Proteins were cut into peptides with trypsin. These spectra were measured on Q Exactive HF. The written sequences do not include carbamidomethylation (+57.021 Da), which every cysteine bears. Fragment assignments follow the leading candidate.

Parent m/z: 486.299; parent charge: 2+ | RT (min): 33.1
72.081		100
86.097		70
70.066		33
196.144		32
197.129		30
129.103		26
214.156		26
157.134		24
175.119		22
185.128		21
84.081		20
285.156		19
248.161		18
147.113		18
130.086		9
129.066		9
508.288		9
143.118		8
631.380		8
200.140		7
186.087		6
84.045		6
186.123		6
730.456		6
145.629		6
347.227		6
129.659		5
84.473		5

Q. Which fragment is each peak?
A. {"147.113": "y1 +K", "248.161": "y2 +T", "347.227": "y3 +V", "631.380": "y6 +ANV", "730.456": "y7 +V", "129.103": "y1-H2O", "130.086": "y1-NH3", "508.288": "b5-H2O", "214.156": "a2", "186.087": "internal-AN", "285.156": "internal-VAN", "72.081": "imm. V", "84.045": "imm. Q-NH3", "84.081": "imm. K-NH3", "86.097": "imm. L/I"}

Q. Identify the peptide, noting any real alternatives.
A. QIVANVVTK - 99%

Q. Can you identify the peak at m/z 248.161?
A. The peak at m/z 248.161 is the ion y2, which here means the last 2 residues (TK), charge 1+.